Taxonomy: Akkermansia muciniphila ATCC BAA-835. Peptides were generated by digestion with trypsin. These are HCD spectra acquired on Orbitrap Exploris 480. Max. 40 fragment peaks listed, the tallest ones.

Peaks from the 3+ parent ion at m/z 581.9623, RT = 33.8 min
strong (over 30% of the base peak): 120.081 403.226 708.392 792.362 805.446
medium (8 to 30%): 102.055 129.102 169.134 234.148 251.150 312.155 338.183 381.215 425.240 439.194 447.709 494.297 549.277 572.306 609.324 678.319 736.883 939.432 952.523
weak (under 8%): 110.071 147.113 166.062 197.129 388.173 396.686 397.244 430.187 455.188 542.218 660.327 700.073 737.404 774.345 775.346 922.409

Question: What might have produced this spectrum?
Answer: IHSPNENFPVDLFSK (firm)

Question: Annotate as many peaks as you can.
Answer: 805.45 -> y(7), 120.08 -> F immonium, 792.36 -> b(7), 403.23 -> y(7)²⁺, 708.39 -> y(6), 609.32 -> y(5), 678.32 -> b(6), 312.16 -> internal PVD, 129.10 -> y(1)-H2O, 251.15 -> b(2), 338.18 -> b(3), 425.24 -> internal PVDL, 381.22 -> y(3), 549.28 -> b(5), 494.30 -> y(4), 169.13 -> internal PV-CO, 102.06 -> E immonium, 952.52 -> y(8), 939.43 -> b(8), 572.31 -> internal PVDLF, 455.19 -> internal PNEN, 922.41 -> b(8)-NH3, 396.69 -> b(7)²⁺, 774.35 -> b(7)-H2O, 388.17 -> b(7)-NH3²⁺, 110.07 -> H immonium, 147.11 -> y(1), 197.13 -> internal PV

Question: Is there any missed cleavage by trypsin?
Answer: The peptide contains none.

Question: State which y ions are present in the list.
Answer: y1, y3, y4, y5, y6, y7 and y8.

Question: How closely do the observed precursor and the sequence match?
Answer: Compared with the calculated m/z (581.9615), the error amounts to +1.3 ppm.